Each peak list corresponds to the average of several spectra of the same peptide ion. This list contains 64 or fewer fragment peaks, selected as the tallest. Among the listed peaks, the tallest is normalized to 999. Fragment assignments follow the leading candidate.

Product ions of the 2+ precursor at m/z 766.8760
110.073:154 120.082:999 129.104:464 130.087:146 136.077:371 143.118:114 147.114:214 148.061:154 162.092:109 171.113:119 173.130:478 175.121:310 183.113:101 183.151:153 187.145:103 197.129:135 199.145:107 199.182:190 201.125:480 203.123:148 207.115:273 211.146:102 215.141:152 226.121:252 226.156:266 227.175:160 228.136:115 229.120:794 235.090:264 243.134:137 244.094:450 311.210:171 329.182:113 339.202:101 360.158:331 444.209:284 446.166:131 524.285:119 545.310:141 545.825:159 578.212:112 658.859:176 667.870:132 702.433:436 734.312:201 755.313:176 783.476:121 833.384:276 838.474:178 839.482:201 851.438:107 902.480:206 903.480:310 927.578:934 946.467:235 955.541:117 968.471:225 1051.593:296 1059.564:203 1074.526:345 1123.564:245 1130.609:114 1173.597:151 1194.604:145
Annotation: 578.21 = y5; 734.31 = y6; 833.38 = y7; 946.47 = y8; 1074.53 = y9; 1173.60 = y10; 229.12 = b2; 360.16 = b3; 955.54 = b8; 201.13 = a2
Candidate: VEMVQIVRPEDSM [0.99]

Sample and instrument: Taxon: Escherichia coli. Fragmentation method: HCD.